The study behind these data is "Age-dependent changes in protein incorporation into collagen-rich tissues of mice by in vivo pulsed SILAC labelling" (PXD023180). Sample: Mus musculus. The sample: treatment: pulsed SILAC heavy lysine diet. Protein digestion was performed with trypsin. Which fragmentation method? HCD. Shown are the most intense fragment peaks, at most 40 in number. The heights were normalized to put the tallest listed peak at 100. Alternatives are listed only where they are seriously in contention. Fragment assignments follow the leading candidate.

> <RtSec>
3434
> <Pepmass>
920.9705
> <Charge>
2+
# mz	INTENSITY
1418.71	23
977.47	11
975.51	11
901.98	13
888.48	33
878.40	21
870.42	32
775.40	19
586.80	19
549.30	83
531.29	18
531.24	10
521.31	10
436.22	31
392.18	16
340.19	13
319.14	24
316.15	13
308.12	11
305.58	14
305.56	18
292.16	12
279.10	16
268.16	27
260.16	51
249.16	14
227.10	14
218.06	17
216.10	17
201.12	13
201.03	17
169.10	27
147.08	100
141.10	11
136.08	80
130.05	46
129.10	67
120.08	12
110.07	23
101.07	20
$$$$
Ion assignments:
y1: 147.08
b5: 549.30
imm(Y): 136.08
y2: 260.16
y1-NH3: 130.05
b8: 888.48
b4: 436.22
b13: 1418.71
imm(Q): 101.07
b7: 775.40
b11-H2O(2+): 586.80
b5-H2O: 531.29
int(SQ): 216.10
int(LDY): 392.18
int(DY): 279.10
int(PE): 227.10
int(IPE): 340.19
int(LS): 201.12
int(SLD): 316.15
int(YK): 292.16
b3: 308.12
b9: 975.51
a5: 521.31
Ranked matches:
- SGYKIPELSQSLDYIQ (confidence 0.99)
PTMs: none
Formula: C83H129N19O28
Mass error: +0.5 ppm
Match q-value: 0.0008
Measured neutral mass: 1839.926 Da
Cleavage: one end was not made by the enzyme